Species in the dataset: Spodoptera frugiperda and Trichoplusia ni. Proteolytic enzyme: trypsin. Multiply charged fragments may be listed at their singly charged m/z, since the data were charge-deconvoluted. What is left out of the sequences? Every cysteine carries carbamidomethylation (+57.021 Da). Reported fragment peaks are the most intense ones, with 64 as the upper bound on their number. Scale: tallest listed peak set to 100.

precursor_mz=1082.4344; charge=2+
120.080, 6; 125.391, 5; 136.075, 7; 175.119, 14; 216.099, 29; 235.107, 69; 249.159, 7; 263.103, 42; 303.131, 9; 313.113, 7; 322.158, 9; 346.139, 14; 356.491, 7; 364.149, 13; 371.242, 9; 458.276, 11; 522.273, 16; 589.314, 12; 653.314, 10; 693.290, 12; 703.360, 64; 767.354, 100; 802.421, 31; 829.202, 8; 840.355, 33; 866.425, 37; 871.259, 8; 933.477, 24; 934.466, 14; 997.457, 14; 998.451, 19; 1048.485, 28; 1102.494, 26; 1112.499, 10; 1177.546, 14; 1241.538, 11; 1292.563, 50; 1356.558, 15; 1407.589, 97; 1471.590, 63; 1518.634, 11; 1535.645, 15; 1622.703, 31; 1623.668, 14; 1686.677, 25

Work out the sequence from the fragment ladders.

In neutral form, the 2+ precursor at m/z 1082.4344 has a mass of 2162.854 Da.

y ions, from the C-terminus, starting at water plus a proton (19.018):
y1 175.119: +156.101 = R
y2 322.158: +147.039 = M(+15.99)
y4 522.273: +200.115 = a gap consistent with L/I + S, or T + V
y5 653.314: +131.041 = M
y6 767.354: +114.040 = N
y7 866.425: +99.071 = V
y8 997.457: +131.032 = M
y9 1112.499: +115.042 = D
y10 1241.538: +129.039 = E
y11 1356.558: +115.020 = D
y12 1471.590: +115.032 = D
y14 1686.677: +215.087 = a gap consistent with N + T, or Q + S
Taking the last y ion from MH+ leaves 477.18 = unidentified residues

Reading from the N-terminal end, the b series starts at a proton (1.007):
b2 263.103: +262.096 = a gap consistent with D + F, or M + M
b3 364.149: +101.046 = T
b(n) 693.290: +329.141 = unidentified residues

Joining the ladders at b 364.149 and y 1686.677: 114.04 = N

Together the steps give (262.096 Da)TN(215.087 Da)DDEDMVNM(200.115 Da)M[Oxidation]R, with each open stretch written as its mass.

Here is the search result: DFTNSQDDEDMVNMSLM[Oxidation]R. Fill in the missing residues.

- DF: calculated 262.095, observed 262.096
- SQ: calculated 215.091, observed 215.087
- SL: calculated 200.116, observed 200.115
Peptide mass: 2162.855 Da (calculated).

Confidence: firm
Assignments:
  175.119 y1
  322.158 y2
  522.273 y4
  653.314 y5
  767.354 y6
  866.425 y7
  997.457 y8
  1112.499 y9
  1241.538 y10
  1356.558 y11
  1471.590 y12
  1686.677 y14
  263.103 b2
  364.149 b3
  693.290 b6
  371.242 y3-CH4SO
  458.276 y4-CH4SO
  589.314 y5-CH4SO
  703.360 y6-CH4SO
  802.421 y7-CH4SO
  1292.563 y11-CH4SO
  1407.589 y12-CH4SO
  1535.645 y13-CH4SO
  346.139 b3-H2O
  235.107 a2
  216.099 int TN
  303.131 int TNS
  120.080 immonium F